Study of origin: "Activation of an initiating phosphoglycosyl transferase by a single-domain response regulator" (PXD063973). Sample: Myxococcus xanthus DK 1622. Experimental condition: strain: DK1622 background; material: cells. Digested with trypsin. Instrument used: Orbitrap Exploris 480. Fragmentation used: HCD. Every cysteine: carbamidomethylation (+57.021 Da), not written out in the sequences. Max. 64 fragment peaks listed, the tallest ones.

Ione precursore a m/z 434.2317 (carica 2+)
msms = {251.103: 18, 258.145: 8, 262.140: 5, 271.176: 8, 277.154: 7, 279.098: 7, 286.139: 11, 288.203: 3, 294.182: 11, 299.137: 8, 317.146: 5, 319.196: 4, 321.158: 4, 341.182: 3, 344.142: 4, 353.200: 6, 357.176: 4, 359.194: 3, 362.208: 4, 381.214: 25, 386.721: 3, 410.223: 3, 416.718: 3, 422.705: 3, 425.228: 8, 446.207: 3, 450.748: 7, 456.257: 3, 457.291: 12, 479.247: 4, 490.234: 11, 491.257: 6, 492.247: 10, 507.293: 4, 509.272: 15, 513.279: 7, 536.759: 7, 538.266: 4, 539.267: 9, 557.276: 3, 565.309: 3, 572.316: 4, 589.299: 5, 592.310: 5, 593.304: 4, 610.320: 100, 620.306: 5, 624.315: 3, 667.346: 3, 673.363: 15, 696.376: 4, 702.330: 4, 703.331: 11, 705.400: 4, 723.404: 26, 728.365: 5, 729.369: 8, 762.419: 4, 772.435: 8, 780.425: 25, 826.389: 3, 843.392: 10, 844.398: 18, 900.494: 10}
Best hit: SGLTQSFK
Confidence: very high
Mods: none
Molecular formula: C38H62N10O13
Calculated mass: 866.4498 Da
Bonds covered: 6 of 7
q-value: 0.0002
Neutral mass: 866.449 Da
Order not shown by the fragments: F7-K8
Peaks accounted for:
* 294.182 = y2
* 381.214 = y3
* 509.272 = y4
* 610.320 = y5
* 723.404 = y6
* 362.208 = y6^2+
* 780.425 = y7
* 258.145 = b3
* 359.194 = b4
* 277.154 = y2-17
* 491.257 = y4-18
* 492.247 = y4-17
* 592.310 = y5-18
* 705.400 = y6-18
* 353.200 = y6-18^2+
* 762.419 = y7-18
* 341.182 = b4-18
* 425.228 = parent-18^2+
* 299.137 = TQS-18 internal
* 317.146 = TQS internal